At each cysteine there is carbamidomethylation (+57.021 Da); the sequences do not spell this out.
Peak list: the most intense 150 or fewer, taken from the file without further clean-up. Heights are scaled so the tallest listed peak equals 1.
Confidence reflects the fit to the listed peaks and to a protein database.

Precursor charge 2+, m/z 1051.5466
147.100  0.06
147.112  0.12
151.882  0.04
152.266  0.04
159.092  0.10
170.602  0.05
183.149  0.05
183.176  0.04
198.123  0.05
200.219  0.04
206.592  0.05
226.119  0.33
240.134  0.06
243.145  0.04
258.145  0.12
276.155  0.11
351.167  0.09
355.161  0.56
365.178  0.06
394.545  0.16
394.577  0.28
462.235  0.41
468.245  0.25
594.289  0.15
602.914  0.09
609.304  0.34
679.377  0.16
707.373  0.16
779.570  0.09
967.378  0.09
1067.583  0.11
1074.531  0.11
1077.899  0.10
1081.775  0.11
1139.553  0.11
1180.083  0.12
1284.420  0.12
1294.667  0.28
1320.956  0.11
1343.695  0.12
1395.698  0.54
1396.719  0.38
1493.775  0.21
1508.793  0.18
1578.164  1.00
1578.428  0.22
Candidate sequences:
#1 [Gln->pyro-Glu]-QKPQEITTTELQLFWEK - 0.99
Modifications: cyclisation to pyroglutamate on the N-terminus
Elemental formula: C97H148N22O30
Error: +2.6 ppm
Protein: PDZ domain-containing protein (A0A3Q0KKX8)
Observed mass: 2101.079 Da
Annotated peaks: 355.161 (internal-PQE), 462.235 (y3), 609.304 (y4), 1294.667 (y10), 468.245 (internal-PQEI), 1493.775 (b13), 1508.793 (y12), 707.373 (b6), 679.377 (a6), 594.289 (b5), 258.145 (y2-18), 147.112 (y1), 276.155 (y2), 1139.553 (b10), 159.092 (imm W), 240.134 (b2)

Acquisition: Sample species: Schistosoma mansoni. Experimental condition: material: esophageal fragment; time: adult, 45 days after mouse infection. Peptides were generated by digestion with trypsin.